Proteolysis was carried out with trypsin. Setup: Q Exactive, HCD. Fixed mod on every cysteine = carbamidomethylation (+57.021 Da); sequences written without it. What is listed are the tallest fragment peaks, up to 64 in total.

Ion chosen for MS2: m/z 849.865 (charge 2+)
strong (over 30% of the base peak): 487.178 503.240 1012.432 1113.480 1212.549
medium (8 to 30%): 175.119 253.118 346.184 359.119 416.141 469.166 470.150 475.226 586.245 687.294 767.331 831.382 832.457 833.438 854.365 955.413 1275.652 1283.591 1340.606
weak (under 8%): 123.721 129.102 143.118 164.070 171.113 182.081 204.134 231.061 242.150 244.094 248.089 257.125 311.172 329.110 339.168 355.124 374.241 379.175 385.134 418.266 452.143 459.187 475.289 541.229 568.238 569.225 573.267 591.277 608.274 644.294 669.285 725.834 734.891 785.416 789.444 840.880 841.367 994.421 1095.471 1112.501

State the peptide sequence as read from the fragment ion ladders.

Precursor m/z 849.865, charge 2+, neutral mass 1697.715 Da.

The y ions, taken from the C-terminus, build up from water plus a proton (19.018):
y1 175.119: +156.101 = R
y3 346.184: +171.065 = a gap that may be G + N (this step gives no order)
y4 475.226: +129.042 = tentatively E
y6 767.331: +292.105 = a gap that may be E + Y (this step gives no order)
y7 854.365: +87.034 = S
y8 955.413: +101.048 = T
y9 1012.432: +57.019 = G
y10 1113.480: +101.048 = T
y11 1212.549: +99.069 = V
y12 1283.591: +71.042 = A
y13 1340.606: +57.015 = G
Going from the last y ion to the whole peptide (MH+): 358.12 = a gap, left open

The b series is read from the N-terminus and starts from a proton (1.007):
b2 231.061: +230.054 = tentatively D + D
b3 359.119: +128.058 = Q
b4 416.141: +57.022 = G
b5 487.178: +71.037 = A
b6 586.245: +99.067 = V
b7 687.294: +101.049 = T

These singly charged ions give only part of the sequence: {230.054}QGAVTGTS{292.105}{129.042}{171.065}R.

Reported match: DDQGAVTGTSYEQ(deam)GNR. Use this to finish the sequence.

The gap of 230.054 is DD, calculated 230.054.
The gap of 292.105 is YE, calculated 292.106.
The gap of 129.042 is Q(deam), calculated 129.043.
The gap of 171.065 is GN, calculated 171.064.
The whole peptide comes to 1697.713 Da, against 1697.715 measured.

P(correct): 85%
Competing matches: DDQGAVTGTSYEQGN(deam)R (confidence 10%)
Peak labels, taking the likeliest candidate: y1+ = 175.12 | y3+ = 346.18 | y4+ = 475.23 | y6+ = 767.33 | y7+ = 854.37 | y8+ = 955.41 | y9+ = 1012.43 | y10+ = 1113.48 | y11+ = 1212.55 | y12+ = 1283.59 | y13+ = 1340.61 | b2+ = 231.06 | b3+ = 359.12 | b4+ = 416.14 | b5+ = 487.18 | b6+ = 586.25 | b7+ = 687.29 | y9-H2O+ = 994.42 | y14-H2O++ = 725.83 | b5-H2O+ = 469.17 | b5-NH3+ = 470.15 | b6-H2O+ = 568.24 | b6-NH3+ = 569.23 | b7-H2O+ = 669.29 | AV-CO internal = 143.12 | AV internal = 171.11 | DQ internal = 244.09 | QGA internal = 257.13